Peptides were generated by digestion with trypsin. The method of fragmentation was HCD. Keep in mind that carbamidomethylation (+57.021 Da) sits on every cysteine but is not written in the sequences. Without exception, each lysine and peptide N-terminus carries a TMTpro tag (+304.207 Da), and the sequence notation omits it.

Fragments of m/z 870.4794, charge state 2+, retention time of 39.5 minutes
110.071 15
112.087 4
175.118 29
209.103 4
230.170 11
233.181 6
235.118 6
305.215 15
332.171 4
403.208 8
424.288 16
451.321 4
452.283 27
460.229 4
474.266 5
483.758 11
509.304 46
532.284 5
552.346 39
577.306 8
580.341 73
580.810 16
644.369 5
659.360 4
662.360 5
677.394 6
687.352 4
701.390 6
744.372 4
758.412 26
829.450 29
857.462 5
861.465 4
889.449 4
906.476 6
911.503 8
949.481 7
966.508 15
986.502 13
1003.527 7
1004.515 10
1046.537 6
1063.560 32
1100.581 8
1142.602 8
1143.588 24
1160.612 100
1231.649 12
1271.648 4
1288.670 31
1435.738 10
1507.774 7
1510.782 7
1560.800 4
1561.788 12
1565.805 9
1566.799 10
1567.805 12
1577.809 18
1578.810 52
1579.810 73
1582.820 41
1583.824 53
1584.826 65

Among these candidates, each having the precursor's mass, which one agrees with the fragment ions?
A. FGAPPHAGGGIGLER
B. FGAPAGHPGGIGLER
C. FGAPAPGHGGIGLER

Answer: A, FGAPPHAGGGIGLER. Looking at matched b and y ions, we get 21 for A, 16 for B and 16 for C.

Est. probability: 99%
Marked peaks: y12 at 1160.612 | b3 at 580.341 | b2 at 509.304 | a3 at 552.346 | y11 at 1063.560 | y14 at 1288.670 | y1 at 175.118 | y9 at 829.450 | b1 at 452.283 | y8 at 758.412 | y12-17 at 1143.588 | y12(2+) at 580.810 | a1 at 424.288 | cleaved tag at 305.215 | Imm-H at 110.071 | y10 at 966.508 | y13 at 1231.649 | y10(2+) at 483.758 | b10(2+) at 577.306 | b6 at 911.503 | internal APPH at 403.208 | y12-18 at 1142.602 | y10-17 at 949.481 | b4 at 677.394 | internal PH at 235.118 | y11-17 at 1046.537 | y7 at 701.390 | y4 at 474.266 | y11(2+) at 532.284 | y6 at 644.369 | b12(2+) at 662.360 | Imm-R-17 at 112.087 | y14-17 at 1271.648 | internal HA at 209.103 | internal PPH at 332.171 | internal PPHAG at 460.229 | prec-18(2+) at 861.465